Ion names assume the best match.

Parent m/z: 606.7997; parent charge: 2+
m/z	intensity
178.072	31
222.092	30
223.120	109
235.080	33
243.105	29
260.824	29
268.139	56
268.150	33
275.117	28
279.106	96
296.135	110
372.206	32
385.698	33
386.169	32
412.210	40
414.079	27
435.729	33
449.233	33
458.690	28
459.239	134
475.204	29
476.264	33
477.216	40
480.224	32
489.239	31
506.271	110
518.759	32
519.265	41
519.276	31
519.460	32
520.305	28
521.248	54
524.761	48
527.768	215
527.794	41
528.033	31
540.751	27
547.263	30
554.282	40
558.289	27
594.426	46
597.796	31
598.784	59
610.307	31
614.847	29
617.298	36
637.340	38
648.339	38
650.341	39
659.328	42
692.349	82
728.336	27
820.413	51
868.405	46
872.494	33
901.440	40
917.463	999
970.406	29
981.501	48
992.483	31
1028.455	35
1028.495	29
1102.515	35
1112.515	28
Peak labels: 506.271 -> y4, 692.349 -> y5, 820.413 -> y6, 917.463 -> y7, 459.239 -> y7(2+), 527.768 -> y8(2+), 296.135 -> b2, 521.248 -> b4, 489.239 -> y4-NH3, 268.139 -> a2, 597.796 -> precursor-H2O(2+)
Suggested sequence: [Carbamidomethyl]-THPQWYPAR
Certainty: fairly high, 85%
Not ruled out: something else, very low, 15%
Precursor mass error: +1.0 ppm
Matched intensity: 49%
Backbone bonds with an ion: 5 of 8
From protein: Very-long-chain enoyl-CoA reductase (TECR, Q9NZ01)

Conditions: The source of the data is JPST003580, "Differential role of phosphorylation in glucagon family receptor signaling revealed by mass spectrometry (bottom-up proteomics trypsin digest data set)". The biological source of the sample is Homo sapiens. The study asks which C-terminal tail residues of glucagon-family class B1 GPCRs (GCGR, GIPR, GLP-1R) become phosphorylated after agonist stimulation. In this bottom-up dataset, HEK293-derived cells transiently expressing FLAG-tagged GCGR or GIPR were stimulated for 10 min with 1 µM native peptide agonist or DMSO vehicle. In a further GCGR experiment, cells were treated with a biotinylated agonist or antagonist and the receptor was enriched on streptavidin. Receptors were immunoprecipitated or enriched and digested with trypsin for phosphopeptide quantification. Conditions of this sample: strain: FreeStyle 293-F; material: cells; treatment: glucagon (1-29); dose: 1 µM; time: 10 min. The protease used was trypsin.